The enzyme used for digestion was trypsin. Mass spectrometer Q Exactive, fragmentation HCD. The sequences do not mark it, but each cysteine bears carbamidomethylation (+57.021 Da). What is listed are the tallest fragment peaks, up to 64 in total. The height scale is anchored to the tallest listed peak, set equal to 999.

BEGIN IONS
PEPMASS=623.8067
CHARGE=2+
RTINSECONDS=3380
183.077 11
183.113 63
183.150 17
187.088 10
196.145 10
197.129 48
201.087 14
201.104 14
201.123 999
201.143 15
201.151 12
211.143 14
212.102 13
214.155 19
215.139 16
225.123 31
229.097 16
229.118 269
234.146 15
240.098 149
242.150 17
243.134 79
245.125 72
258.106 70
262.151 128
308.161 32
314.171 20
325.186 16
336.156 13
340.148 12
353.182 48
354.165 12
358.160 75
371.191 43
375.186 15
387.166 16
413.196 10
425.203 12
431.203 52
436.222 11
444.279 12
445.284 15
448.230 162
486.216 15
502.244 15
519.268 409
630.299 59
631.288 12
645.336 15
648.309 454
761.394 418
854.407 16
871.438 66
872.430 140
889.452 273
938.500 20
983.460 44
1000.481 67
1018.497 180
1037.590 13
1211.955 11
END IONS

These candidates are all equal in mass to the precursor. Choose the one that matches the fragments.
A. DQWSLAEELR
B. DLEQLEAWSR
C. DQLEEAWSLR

B, sequence DLEQLEAWSR. The b and y ion matches total 1 for A, 10 for B and 2 for C.

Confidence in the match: high, 99%
Interpreted peaks: 183.077: int. EA-H2O, 201.087: int. EA, 201.123: a2, 214.155: int. QL-CO, 215.139: int. LE-CO, 225.123: int. LE-H2O, 229.118: b2, 240.098: int. EQ-H2O, 242.150: int. QL, 243.134: int. LE, 245.125: y2-NH3, 258.106: int. EQ, 262.151: y2, 314.171: int. LEA, 340.148: b3-H2O, 353.182: int. LEQ-H2O, 358.160: b3, 371.191: int. LEQ, 387.166: int. EAW, 431.203: y3-NH3, 436.222: y7-H2O^2, 448.230: y3, 486.216: b4, 502.244: y4-NH3, 519.268: y4, 630.299: y5-H2O, 631.288: y5-NH3, 648.309: y5, 761.394: y6, 871.438: y7-H2O, 872.430: y7-NH3, 889.452: y7, 1000.481: y8-H2O, 1018.497: y8